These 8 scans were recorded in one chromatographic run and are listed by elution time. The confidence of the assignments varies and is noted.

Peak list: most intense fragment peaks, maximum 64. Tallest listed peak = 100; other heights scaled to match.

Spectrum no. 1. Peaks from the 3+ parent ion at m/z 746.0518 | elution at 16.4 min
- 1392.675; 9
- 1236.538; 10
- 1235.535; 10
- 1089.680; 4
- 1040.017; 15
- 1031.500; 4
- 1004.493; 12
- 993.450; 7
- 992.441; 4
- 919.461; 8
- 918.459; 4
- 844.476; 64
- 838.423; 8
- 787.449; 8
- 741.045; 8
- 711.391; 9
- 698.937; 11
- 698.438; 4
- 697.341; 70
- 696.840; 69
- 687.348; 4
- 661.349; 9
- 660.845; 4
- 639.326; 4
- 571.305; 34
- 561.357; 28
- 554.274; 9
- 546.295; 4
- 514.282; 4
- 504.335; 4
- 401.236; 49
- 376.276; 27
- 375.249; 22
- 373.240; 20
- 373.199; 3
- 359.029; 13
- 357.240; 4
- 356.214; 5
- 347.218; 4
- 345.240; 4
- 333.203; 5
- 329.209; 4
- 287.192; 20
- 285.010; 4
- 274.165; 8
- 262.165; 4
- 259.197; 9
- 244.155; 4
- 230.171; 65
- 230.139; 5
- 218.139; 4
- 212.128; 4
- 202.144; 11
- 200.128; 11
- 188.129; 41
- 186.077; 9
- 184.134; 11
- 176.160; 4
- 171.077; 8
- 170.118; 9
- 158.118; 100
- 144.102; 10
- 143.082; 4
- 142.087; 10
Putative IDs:
1. (tmt)-GNP(ox)GPP(ox)GPRGEDGPEGQK(tmt), 0.70
2. none of these, 0.30
Neutral mass: 2235.134 Da
Interpreted peaks:
- 1392.675; 9 (b12)
- 1236.538; 10 (unassigned)
- 1235.535; 10 (unassigned)
- 1089.680; 4 (unassigned)
- 1040.017; 15 (unassigned)
- 1031.500; 4 (unassigned)
- 1004.493; 12 (unassigned)
- 993.450; 7 (unassigned)
- 992.441; 4 (unassigned)
- 919.461; 8 (unassigned)
- 918.459; 4 (y16^2+)
- 844.476; 64 (y6)
- 838.423; 8 (b7)
- 787.449; 8 (y5)
- 741.045; 8 (unassigned)
- 711.391; 9 (unassigned)
- 698.937; 11 (unassigned)
- 698.438; 4 (unassigned)
- 697.341; 70 (b12^2+ iso1)
- 696.840; 69 (b12^2+)
- 687.348; 4 (unassigned)
- 661.349; 9 (unassigned)
- 660.845; 4 (unassigned)
- 639.326; 4 (b11^2+)
- 571.305; 34 (b4)
- 561.357; 28 (y3)
- 554.274; 9 (b4-17)
- 546.295; 4 (b9^2+)
- 514.282; 4 (b3)
- 504.335; 4 (y2)
- 401.236; 49 (b2)
- 376.276; 27 (y1)
- 375.249; 22 (unassigned)
- 373.240; 20 (a2)
- 373.199; 3 (unassigned)
- 359.029; 13 (unassigned)
- 357.240; 4 (unassigned)
- 356.214; 5 (unassigned)
- 347.218; 4 (unassigned)
- 345.240; 4 (unassigned)
- 333.203; 5 (unassigned)
- 329.209; 4 (unassigned)
- 287.192; 20 (b1)
- 285.010; 4 (unassigned)
- 274.165; 8 (unassigned)
- 262.165; 4 (unassigned)
- 259.197; 9 (a1)
- 244.155; 4 (y2-17^2+)
- 230.171; 65 (cleaved tag)
- 230.139; 5 (unassigned)
- 218.139; 4 (unassigned)
- 212.128; 4 (unassigned)
- 202.144; 11 (unassigned)
- 200.128; 11 (unassigned)
- 188.129; 41 (unassigned)
- 186.077; 9 (unassigned)
- 184.134; 11 (unassigned)
- 176.160; 4 (unassigned)
- 171.077; 8 (unassigned)
- 170.118; 9 (unassigned)
- 158.118; 100 (unassigned)
- 144.102; 10 (unassigned)
- 143.082; 4 (unassigned)
- 142.087; 10 (unassigned)

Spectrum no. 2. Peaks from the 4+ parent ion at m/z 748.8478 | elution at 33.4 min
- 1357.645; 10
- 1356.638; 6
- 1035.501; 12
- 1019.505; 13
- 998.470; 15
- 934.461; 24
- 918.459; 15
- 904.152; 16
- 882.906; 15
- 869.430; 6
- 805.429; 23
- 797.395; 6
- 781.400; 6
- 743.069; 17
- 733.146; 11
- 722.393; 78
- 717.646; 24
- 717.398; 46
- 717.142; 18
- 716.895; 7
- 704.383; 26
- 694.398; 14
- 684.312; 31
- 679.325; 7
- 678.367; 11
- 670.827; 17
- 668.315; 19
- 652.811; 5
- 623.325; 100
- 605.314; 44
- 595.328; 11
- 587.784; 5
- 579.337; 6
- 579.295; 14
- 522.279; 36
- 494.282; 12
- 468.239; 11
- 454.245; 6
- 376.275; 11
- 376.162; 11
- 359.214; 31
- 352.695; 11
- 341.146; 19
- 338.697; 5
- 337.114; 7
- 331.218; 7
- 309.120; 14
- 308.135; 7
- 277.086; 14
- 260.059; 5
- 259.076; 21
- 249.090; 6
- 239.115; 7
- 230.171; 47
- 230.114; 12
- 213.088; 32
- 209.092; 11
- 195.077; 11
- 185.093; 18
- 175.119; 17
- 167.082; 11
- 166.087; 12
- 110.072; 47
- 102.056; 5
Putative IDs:
1. (tmt)-EYTVM(ox)EPDQDGAAPSHTHIYQW(ox)R, 0.70
2. none of these, 0.30
Neutral mass: 2991.362 Da
Interpreted peaks:
- 1357.645; 10 (unassigned)
- 1356.638; 6 (unassigned)
- 1035.501; 12 (unassigned)
- 1019.505; 13 (y7)
- 998.470; 15 (b6)
- 934.461; 24 (unassigned)
- 918.459; 15 (y6)
- 904.152; 16 (unassigned)
- 882.906; 15 (y15-18^2+)
- 869.430; 6 (b5)
- 805.429; 23 (b5-64)
- 797.395; 6 (unassigned)
- 781.400; 6 (y5)
- 743.069; 17 (unassigned)
- 733.146; 11 (unassigned)
- 722.393; 78 (b4)
- 717.646; 24 (unassigned)
- 717.398; 46 (unassigned)
- 717.142; 18 (unassigned)
- 716.895; 7 (unassigned)
- 704.383; 26 (b4-18)
- 694.398; 14 (a4)
- 684.312; 31 (unassigned)
- 679.325; 7 (unassigned)
- 678.367; 11 (unassigned)
- 670.827; 17 (y10^2+)
- 668.315; 19 (y4)
- 652.811; 5 (unassigned)
- 623.325; 100 (b3)
- 605.314; 44 (b3-18)
- 595.328; 11 (a3)
- 587.784; 5 (unassigned)
- 579.337; 6 (unassigned)
- 579.295; 14 (unassigned)
- 522.279; 36 (b2)
- 494.282; 12 (a2)
- 468.239; 11 (unassigned)
- 454.245; 6 (unassigned)
- 376.275; 11 (unassigned)
- 376.162; 11 (unassigned)
- 359.214; 31 (b1)
- 352.695; 11 (unassigned)
- 341.146; 19 (internal PDQ)
- 338.697; 5 (unassigned)
- 337.114; 7 (unassigned)
- 331.218; 7 (a1)
- 309.120; 14 (unassigned)
- 308.135; 7 (unassigned)
- 277.086; 14 (internal M(ox)E)
- 260.059; 5 (unassigned)
- 259.076; 21 (internal M(ox)E-18)
- 249.090; 6 (internal M(ox)E-28)
- 239.115; 7 (internal HT)
- 230.171; 47 (cleaved tag)
- 230.114; 12 (unassigned)
- 213.088; 32 (internal PD)
- 209.092; 11 (unassigned)
- 195.077; 11 (unassigned)
- 185.093; 18 (internal PS)
- 175.119; 17 (y1)
- 167.082; 11 (internal PS-18)
- 166.087; 12 (unassigned)
- 110.072; 47 (H immonium)
- 102.056; 5 (E immonium)

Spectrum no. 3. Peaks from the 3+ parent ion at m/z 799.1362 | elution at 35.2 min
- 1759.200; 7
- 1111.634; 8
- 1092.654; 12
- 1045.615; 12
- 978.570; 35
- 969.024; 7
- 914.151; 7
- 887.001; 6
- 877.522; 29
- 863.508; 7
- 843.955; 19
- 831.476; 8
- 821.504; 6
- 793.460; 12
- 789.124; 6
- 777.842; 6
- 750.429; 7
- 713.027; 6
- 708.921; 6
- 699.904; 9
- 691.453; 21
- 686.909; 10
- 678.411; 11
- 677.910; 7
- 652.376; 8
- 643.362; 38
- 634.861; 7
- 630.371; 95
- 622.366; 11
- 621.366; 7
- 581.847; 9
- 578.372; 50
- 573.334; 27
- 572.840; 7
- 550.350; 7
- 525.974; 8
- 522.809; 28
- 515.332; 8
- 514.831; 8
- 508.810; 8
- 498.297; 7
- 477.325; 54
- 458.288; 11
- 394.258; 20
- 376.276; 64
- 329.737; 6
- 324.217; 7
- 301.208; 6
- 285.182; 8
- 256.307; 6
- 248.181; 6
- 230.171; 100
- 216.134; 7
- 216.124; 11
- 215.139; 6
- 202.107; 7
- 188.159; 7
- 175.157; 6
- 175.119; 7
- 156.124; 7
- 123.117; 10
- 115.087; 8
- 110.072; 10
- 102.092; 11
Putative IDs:
1. (tmt)-AK(tmt)EQETRITGEITTK(tmt) as its M+3 isotope, 0.90
Calculated monoisotopic mass: 2391.3942 Da | Backbone bonds with an ion: 12 of 14 | Species: Mus musculus | Neutral mass: 2394.387 Da (M+3 peak)
Interpreted peaks:
- 1759.200; 7 (unassigned)
- 1111.634; 8 (unassigned)
- 1092.654; 12 (unassigned)
- 1045.615; 12 (unassigned)
- 978.570; 35 (y7)
- 969.024; 7 (unassigned)
- 914.151; 7 (unassigned)
- 887.001; 6 (unassigned)
- 877.522; 29 (y6)
- 863.508; 7 (unassigned)
- 843.955; 19 (unassigned)
- 831.476; 8 (unassigned)
- 821.504; 6 (unassigned)
- 793.460; 12 (unassigned)
- 789.124; 6 (unassigned)
- 777.842; 6 (unassigned)
- 750.429; 7 (unassigned)
- 713.027; 6 (unassigned)
- 708.921; 6 (unassigned)
- 699.904; 9 (unassigned)
- 691.453; 21 (y4)
- 686.909; 10 (unassigned)
- 678.411; 11 (unassigned)
- 677.910; 7 (unassigned)
- 652.376; 8 (unassigned)
- 643.362; 38 (unassigned)
- 634.861; 7 (unassigned)
- 630.371; 95 (unassigned)
- 622.366; 11 (unassigned)
- 621.366; 7 (unassigned)
- 581.847; 9 (unassigned)
- 578.372; 50 (y3)
- 573.334; 27 (b6^2+)
- 572.840; 7 (unassigned)
- 550.350; 7 (unassigned)
- 525.974; 8 (unassigned)
- 522.809; 28 (b5^2+)
- 515.332; 8 (unassigned)
- 514.831; 8 (unassigned)
- 508.810; 8 (unassigned)
- 498.297; 7 (unassigned)
- 477.325; 54 (y2)
- 458.288; 11 (b4^2+)
- 394.258; 20 (b3^2+)
- 376.276; 64 (y1)
- 329.737; 6 (b2^2+)
- 324.217; 7 (unassigned)
- 301.208; 6 (b1)
- 285.182; 8 (unassigned)
- 256.307; 6 (unassigned)
- 248.181; 6 (unassigned)
- 230.171; 100 (cleaved tag)
- 216.134; 7 (unassigned)
- 216.124; 11 (unassigned)
- 215.139; 6 (unassigned)
- 202.107; 7 (unassigned)
- 188.159; 7 (unassigned)
- 175.157; 6 (unassigned)
- 175.119; 7 (unassigned)
- 156.124; 7 (unassigned)
- 123.117; 10 (unassigned)
- 115.087; 8 (unassigned)
- 110.072; 10 (unassigned)
- 102.092; 11 (unassigned)

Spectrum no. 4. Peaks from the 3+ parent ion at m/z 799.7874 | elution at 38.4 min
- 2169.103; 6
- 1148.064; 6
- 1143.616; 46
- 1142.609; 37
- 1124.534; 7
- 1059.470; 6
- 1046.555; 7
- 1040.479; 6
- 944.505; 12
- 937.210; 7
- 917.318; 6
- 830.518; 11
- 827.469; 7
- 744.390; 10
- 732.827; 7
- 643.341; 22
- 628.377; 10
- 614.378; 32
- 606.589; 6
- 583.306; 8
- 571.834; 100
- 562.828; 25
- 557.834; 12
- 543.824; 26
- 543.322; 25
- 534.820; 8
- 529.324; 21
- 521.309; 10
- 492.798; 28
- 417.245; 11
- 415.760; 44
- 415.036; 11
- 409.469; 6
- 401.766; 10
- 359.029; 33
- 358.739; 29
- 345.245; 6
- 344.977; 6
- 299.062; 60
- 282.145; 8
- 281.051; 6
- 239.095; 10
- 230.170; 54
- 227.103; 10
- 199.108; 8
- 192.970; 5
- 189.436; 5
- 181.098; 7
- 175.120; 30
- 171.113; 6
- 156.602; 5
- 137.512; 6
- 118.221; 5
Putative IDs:
1. (tmt)-K(tmt)ENPGTGIPTTVTPEIER, 0.99
Calculated monoisotopic mass: 2396.3317 Da | Backbone bonds with an ion: 11 of 17 | Species: Mus musculus | Neutral mass: 2396.340 Da
Interpreted peaks:
- 2169.103; 6 (unassigned)
- 1148.064; 6 (unassigned)
- 1143.616; 46 (y10 iso1)
- 1142.609; 37 (y10)
- 1124.534; 7 (unassigned)
- 1059.470; 6 (unassigned)
- 1046.555; 7 (unassigned)
- 1040.479; 6 (unassigned)
- 944.505; 12 (y8)
- 937.210; 7 (unassigned)
- 917.318; 6 (unassigned)
- 830.518; 11 (b3)
- 827.469; 7 (unassigned)
- 744.390; 10 (y6)
- 732.827; 7 (unassigned)
- 643.341; 22 (y5)
- 628.377; 10 (b8^2+)
- 614.378; 32 (unassigned)
- 606.589; 6 (unassigned)
- 583.306; 8 (unassigned)
- 571.834; 100 (b7^2+)
- 562.828; 25 (b7-18^2+)
- 557.834; 12 (unassigned)
- 543.824; 26 (b6^2+ iso1)
- 543.322; 25 (b6^2+)
- 534.820; 8 (unassigned)
- 529.324; 21 (unassigned)
- 521.309; 10 (unassigned)
- 492.798; 28 (b5^2+)
- 417.245; 11 (y3)
- 415.760; 44 (b3^2+)
- 415.036; 11 (unassigned)
- 409.469; 6 (unassigned)
- 401.766; 10 (unassigned)
- 359.029; 33 (unassigned)
- 358.739; 29 (b2^2+)
- 345.245; 6 (unassigned)
- 344.977; 6 (unassigned)
- 299.062; 60 (unassigned)
- 282.145; 8 (unassigned)
- 281.051; 6 (unassigned)
- 239.095; 10 (unassigned)
- 230.170; 54 (cleaved tag)
- 227.103; 10 (internal PE)
- 199.108; 8 (internal PT)
- 192.970; 5 (unassigned)
- 189.436; 5 (unassigned)
- 181.098; 7 (internal PT-18)
- 175.120; 30 (y1)
- 171.113; 6 (internal GI)
- 156.602; 5 (unassigned)
- 137.512; 6 (unassigned)
- 118.221; 5 (unassigned)

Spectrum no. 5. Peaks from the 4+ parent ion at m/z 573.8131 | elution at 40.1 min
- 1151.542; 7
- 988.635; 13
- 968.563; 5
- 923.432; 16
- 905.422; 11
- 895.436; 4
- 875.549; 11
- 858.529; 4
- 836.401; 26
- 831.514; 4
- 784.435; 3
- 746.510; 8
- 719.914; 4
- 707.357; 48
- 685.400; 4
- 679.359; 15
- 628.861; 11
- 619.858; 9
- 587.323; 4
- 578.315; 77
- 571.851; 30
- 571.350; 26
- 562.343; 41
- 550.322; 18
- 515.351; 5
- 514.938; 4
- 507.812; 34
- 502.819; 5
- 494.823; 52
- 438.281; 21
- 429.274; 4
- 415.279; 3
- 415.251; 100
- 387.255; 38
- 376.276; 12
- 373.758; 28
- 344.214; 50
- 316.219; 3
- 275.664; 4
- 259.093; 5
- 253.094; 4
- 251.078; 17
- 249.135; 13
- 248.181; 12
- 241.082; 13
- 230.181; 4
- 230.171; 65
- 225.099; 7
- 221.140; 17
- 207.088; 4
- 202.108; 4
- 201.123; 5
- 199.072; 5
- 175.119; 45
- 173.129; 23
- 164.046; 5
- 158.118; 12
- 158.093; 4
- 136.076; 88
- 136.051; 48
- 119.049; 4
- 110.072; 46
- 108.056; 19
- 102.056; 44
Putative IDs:
1. (tmt)-NAYEESLDH(ox)LETLK(tmt)R, 0.90
Calculated monoisotopic mass: 2291.2163 Da | Backbone bonds with an ion: 12 of 14 | Species: Mus musculus | Neutral mass: 2291.223 Da
Interpreted peaks:
- 1151.542; 7 (b8)
- 988.635; 13 (y6)
- 968.563; 5 (unassigned)
- 923.432; 16 (b6)
- 905.422; 11 (b6-18)
- 895.436; 4 (a6)
- 875.549; 11 (y5)
- 858.529; 4 (y5-17)
- 836.401; 26 (b5)
- 831.514; 4 (unassigned)
- 784.435; 3 (y11-18^2+)
- 746.510; 8 (y4)
- 719.914; 4 (y10-18^2+)
- 707.357; 48 (b4)
- 685.400; 4 (y9^2+)
- 679.359; 15 (a4)
- 628.861; 11 (y8^2+)
- 619.858; 9 (y8-18^2+)
- 587.323; 4 (unassigned)
- 578.315; 77 (b3)
- 571.851; 30 (y7^2+ iso1)
- 571.350; 26 (y7^2+)
- 562.343; 41 (y7-18^2+)
- 550.322; 18 (a3)
- 515.351; 5 (y2-17)
- 514.938; 4 (unassigned)
- 507.812; 34 (unassigned)
- 502.819; 5 (unassigned)
- 494.823; 52 (y6^2+)
- 438.281; 21 (y5^2+)
- 429.274; 4 (y5-18^2+)
- 415.279; 3 (unassigned)
- 415.251; 100 (b2)
- 387.255; 38 (a2)
- 376.276; 12 (unassigned)
- 373.758; 28 (y4^2+)
- 344.214; 50 (b1)
- 316.219; 3 (a1)
- 275.664; 4 (unassigned)
- 259.093; 5 (internal EE)
- 253.094; 4 (unassigned)
- 251.078; 17 (unassigned)
- 249.135; 13 (unassigned)
- 248.181; 12 (unassigned)
- 241.082; 13 (internal EE-18)
- 230.181; 4 (unassigned)
- 230.171; 65 (cleaved tag)
- 225.099; 7 (unassigned)
- 221.140; 17 (unassigned)
- 207.088; 4 (unassigned)
- 202.108; 4 (unassigned)
- 201.123; 5 (internal SL)
- 199.072; 5 (unassigned)
- 175.119; 45 (y1)
- 173.129; 23 (internal SL-28)
- 164.046; 5 (unassigned)
- 158.118; 12 (unassigned)
- 158.093; 4 (y1-17)
- 136.076; 88 (Y immonium)
- 136.051; 48 (unassigned)
- 119.049; 4 (unassigned)
- 110.072; 46 (H immonium)
- 108.056; 19 (unassigned)
- 102.056; 44 (E immonium)

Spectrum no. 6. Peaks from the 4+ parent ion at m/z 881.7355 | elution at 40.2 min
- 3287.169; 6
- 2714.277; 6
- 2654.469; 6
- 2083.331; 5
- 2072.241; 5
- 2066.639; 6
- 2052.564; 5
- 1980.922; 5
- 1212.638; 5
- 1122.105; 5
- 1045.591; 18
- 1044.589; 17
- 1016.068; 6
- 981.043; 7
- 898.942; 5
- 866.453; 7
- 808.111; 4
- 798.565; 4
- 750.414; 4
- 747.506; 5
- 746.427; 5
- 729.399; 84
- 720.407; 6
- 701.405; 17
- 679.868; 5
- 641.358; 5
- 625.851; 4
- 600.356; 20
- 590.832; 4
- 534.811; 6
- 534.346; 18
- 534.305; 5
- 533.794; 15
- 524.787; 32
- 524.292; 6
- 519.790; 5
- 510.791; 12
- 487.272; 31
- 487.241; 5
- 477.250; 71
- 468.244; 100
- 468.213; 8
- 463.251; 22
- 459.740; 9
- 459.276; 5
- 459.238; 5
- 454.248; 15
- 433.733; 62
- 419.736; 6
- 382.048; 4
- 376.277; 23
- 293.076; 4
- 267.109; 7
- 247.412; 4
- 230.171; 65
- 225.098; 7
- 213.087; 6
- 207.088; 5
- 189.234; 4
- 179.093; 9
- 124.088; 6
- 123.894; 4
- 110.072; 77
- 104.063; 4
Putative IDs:
1. (tmt)-AGELEHSLLTPDATTQNNK(tmt)PQVGEGTK(tmt) as its M+1 isotope, 0.90
Calculated monoisotopic mass: 3521.8934 Da | Backbone bonds with an ion: 12 of 26 | Species: Mus musculus | Neutral mass: 3522.913 Da (M+1 peak)
Interpreted peaks:
- 3287.169; 6 (unassigned)
- 2714.277; 6 (unassigned)
- 2654.469; 6 (unassigned)
- 2083.331; 5 (unassigned)
- 2072.241; 5 (unassigned)
- 2066.639; 6 (unassigned)
- 2052.564; 5 (unassigned)
- 1980.922; 5 (unassigned)
- 1212.638; 5 (unassigned)
- 1122.105; 5 (y17^2+)
- 1045.591; 18 (y8 iso1)
- 1044.589; 17 (y8)
- 1016.068; 6 (y15^2+)
- 981.043; 7 (unassigned)
- 898.942; 5 (unassigned)
- 866.453; 7 (b6)
- 808.111; 4 (unassigned)
- 798.565; 4 (unassigned)
- 750.414; 4 (unassigned)
- 747.506; 5 (unassigned)
- 746.427; 5 (unassigned)
- 729.399; 84 (b5)
- 720.407; 6 (y5)
- 701.405; 17 (a5)
- 679.868; 5 (unassigned)
- 641.358; 5 (unassigned)
- 625.851; 4 (unassigned)
- 600.356; 20 (b4)
- 590.832; 4 (unassigned)
- 534.811; 6 (unassigned)
- 534.346; 18 (y3)
- 534.305; 5 (unassigned)
- 533.794; 15 (b8^2+)
- 524.787; 32 (b8-18^2+)
- 524.292; 6 (unassigned)
- 519.790; 5 (unassigned)
- 510.791; 12 (unassigned)
- 487.272; 31 (b3)
- 487.241; 5 (unassigned)
- 477.250; 71 (b7^2+)
- 468.244; 100 (b7-18^2+)
- 468.213; 8 (unassigned)
- 463.251; 22 (unassigned)
- 459.740; 9 (unassigned)
- 459.276; 5 (a3)
- 459.238; 5 (unassigned)
- 454.248; 15 (unassigned)
- 433.733; 62 (b6^2+)
- 419.736; 6 (unassigned)
- 382.048; 4 (unassigned)
- 376.277; 23 (y1)
- 293.076; 4 (unassigned)
- 267.109; 7 (internal EH)
- 247.412; 4 (unassigned)
- 230.171; 65 (cleaved tag)
- 225.098; 7 (internal HS)
- 213.087; 6 (internal PD)
- 207.088; 5 (internal HS-18)
- 189.234; 4 (unassigned)
- 179.093; 9 (unassigned)
- 124.088; 6 (unassigned)
- 123.894; 4 (unassigned)
- 110.072; 77 (H immonium)
- 104.063; 4 (unassigned)

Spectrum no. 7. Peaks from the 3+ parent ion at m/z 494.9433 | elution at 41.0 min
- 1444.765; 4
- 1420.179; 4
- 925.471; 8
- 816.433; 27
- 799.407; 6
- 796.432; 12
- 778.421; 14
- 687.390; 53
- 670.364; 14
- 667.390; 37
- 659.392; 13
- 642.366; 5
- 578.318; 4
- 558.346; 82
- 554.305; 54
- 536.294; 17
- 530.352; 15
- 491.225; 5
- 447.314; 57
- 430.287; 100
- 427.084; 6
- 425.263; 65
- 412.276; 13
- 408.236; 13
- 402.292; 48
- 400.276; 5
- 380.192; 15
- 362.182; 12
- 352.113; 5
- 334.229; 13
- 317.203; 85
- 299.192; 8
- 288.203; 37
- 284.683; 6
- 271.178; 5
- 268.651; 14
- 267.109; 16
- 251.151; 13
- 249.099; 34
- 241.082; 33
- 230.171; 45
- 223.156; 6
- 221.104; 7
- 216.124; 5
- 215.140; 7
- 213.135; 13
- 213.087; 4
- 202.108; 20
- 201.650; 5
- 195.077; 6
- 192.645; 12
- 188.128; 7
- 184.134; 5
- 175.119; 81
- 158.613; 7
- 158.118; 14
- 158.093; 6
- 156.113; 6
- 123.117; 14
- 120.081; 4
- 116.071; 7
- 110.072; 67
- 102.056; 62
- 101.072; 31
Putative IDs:
1. (tmt)-SIQEELQ(deam)HLR, 0.99
Calculated monoisotopic mass: 1481.8041 Da | Backbone bonds with an ion: 9 of 9 | Species: Mus musculus | Neutral mass: 1481.808 Da
Interpreted peaks:
- 1444.765; 4 (unassigned)
- 1420.179; 4 (unassigned)
- 925.471; 8 (y7)
- 816.433; 27 (b5)
- 799.407; 6 (b5-17)
- 796.432; 12 (y6)
- 778.421; 14 (y6-18)
- 687.390; 53 (b4)
- 670.364; 14 (b4-17)
- 667.390; 37 (y5)
- 659.392; 13 (a4)
- 642.366; 5 (unassigned)
- 578.318; 4 (unassigned)
- 558.346; 82 (b3)
- 554.305; 54 (y4)
- 536.294; 17 (y4-18)
- 530.352; 15 (a3)
- 491.225; 5 (unassigned)
- 447.314; 57 (unassigned)
- 430.287; 100 (b2)
- 427.084; 6 (unassigned)
- 425.263; 65 (y3)
- 412.276; 13 (b2-18)
- 408.236; 13 (y3-17)
- 402.292; 48 (a2)
- 400.276; 5 (unassigned)
- 380.192; 15 (internal LQ(deam)H)
- 362.182; 12 (unassigned)
- 352.113; 5 (unassigned)
- 334.229; 13 (unassigned)
- 317.203; 85 (b1)
- 299.192; 8 (unassigned)
- 288.203; 37 (y2)
- 284.683; 6 (unassigned)
- 271.178; 5 (y2-17)
- 268.651; 14 (unassigned)
- 267.109; 16 (internal Q(deam)H)
- 251.151; 13 (internal HL)
- 249.099; 34 (unassigned)
- 241.082; 33 (unassigned)
- 230.171; 45 (cleaved tag)
- 223.156; 6 (internal HL-28)
- 221.104; 7 (unassigned)
- 216.124; 5 (unassigned)
- 215.140; 7 (unassigned)
- 213.135; 13 (y3^2+)
- 213.087; 4 (unassigned)
- 202.108; 20 (unassigned)
- 201.650; 5 (unassigned)
- 195.077; 6 (unassigned)
- 192.645; 12 (unassigned)
- 188.128; 7 (unassigned)
- 184.134; 5 (unassigned)
- 175.119; 81 (y1)
- 158.613; 7 (unassigned)
- 158.118; 14 (unassigned)
- 158.093; 6 (y1-17)
- 156.113; 6 (unassigned)
- 123.117; 14 (unassigned)
- 120.081; 4 (unassigned)
- 116.071; 7 (unassigned)
- 110.072; 67 (H immonium)
- 102.056; 62 (E immonium)
- 101.072; 31 (Q immonium)

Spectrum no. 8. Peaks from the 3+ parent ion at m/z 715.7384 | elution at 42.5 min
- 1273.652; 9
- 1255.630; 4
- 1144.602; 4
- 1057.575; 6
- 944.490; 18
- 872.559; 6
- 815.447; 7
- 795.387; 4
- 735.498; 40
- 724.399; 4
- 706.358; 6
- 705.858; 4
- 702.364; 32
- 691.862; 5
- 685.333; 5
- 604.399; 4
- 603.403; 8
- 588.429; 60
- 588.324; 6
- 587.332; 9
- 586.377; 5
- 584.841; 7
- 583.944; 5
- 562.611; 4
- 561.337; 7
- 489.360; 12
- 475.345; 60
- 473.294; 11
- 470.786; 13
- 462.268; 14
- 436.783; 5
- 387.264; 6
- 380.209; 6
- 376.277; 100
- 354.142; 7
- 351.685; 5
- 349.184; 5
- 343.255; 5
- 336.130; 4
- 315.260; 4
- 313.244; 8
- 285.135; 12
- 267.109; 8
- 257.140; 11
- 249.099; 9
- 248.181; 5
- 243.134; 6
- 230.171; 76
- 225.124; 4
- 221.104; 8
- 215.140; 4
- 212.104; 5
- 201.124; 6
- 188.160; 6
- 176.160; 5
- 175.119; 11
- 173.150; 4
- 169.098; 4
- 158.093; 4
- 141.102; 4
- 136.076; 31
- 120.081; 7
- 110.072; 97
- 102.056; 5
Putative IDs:
1. NDK(tmt)DIELSEHFLVK(tmt), 0.99
Calculated monoisotopic mass: 2144.1883 Da | Backbone bonds with an ion: 11 of 13 | Species: Mus musculus | Neutral mass: 2144.193 Da
Interpreted peaks:
- 1273.652; 9 (b9)
- 1255.630; 4 (b9-18)
- 1144.602; 4 (b8)
- 1057.575; 6 (b7)
- 944.490; 18 (b6)
- 872.559; 6 (y5)
- 815.447; 7 (b5)
- 795.387; 4 (unassigned)
- 735.498; 40 (y4)
- 724.399; 4 (unassigned)
- 706.358; 6 (b10^2+ iso1)
- 705.858; 4 (b10^2+)
- 702.364; 32 (b4)
- 691.862; 5 (unassigned)
- 685.333; 5 (b4-17)
- 604.399; 4 (unassigned)
- 603.403; 8 (unassigned)
- 588.429; 60 (y3)
- 588.324; 6 (internal DK(tmt)D)
- 587.332; 9 (b3)
- 586.377; 5 (internal K(tmt)DI)
- 584.841; 7 (unassigned)
- 583.944; 5 (unassigned)
- 562.611; 4 (unassigned)
- 561.337; 7 (unassigned)
- 489.360; 12 (unassigned)
- 475.345; 60 (y2)
- 473.294; 11 (internal DK(tmt))
- 470.786; 13 (unassigned)
- 462.268; 14 (unassigned)
- 436.783; 5 (y5^2+)
- 387.264; 6 (unassigned)
- 380.209; 6 (unassigned)
- 376.277; 100 (y1)
- 354.142; 7 (internal SEH)
- 351.685; 5 (b4^2+)
- 349.184; 5 (unassigned)
- 343.255; 5 (unassigned)
- 336.130; 4 (internal SEH-18)
- 315.260; 4 (unassigned)
- 313.244; 8 (unassigned)
- 285.135; 12 (internal HF)
- 267.109; 8 (internal EH)
- 257.140; 11 (internal HF-28)
- 249.099; 9 (internal EH-18)
- 248.181; 5 (unassigned)
- 243.134; 6 (internal IE)
- 230.171; 76 (cleaved tag)
- 225.124; 4 (internal IE-18)
- 221.104; 8 (unassigned)
- 215.140; 4 (internal IE-28)
- 212.104; 5 (unassigned)
- 201.124; 6 (internal LS)
- 188.160; 6 (unassigned)
- 176.160; 5 (unassigned)
- 175.119; 11 (unassigned)
- 173.150; 4 (unassigned)
- 169.098; 4 (unassigned)
- 158.093; 4 (unassigned)
- 141.102; 4 (unassigned)
- 136.076; 31 (unassigned)
- 120.081; 7 (F immonium)
- 110.072; 97 (H immonium)
- 102.056; 5 (E immonium)

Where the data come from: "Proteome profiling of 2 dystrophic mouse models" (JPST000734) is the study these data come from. The sample analysed here came from Mus musculus. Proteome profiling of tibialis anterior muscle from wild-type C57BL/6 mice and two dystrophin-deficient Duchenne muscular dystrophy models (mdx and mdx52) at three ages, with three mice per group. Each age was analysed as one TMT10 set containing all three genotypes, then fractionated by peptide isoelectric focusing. The sample: strain: C57BL/6 background; material: tibialis anterior muscle; health: mixed: healthy and Duchenne muscular dystrophy models; time: 80 weeks of age; multiplexed genotypes: wild type, mdx, mdx52 (3 mice each); fraction: IEF fraction 67. Cleaved with trypsin. Instrument: Q Exactive, HCD.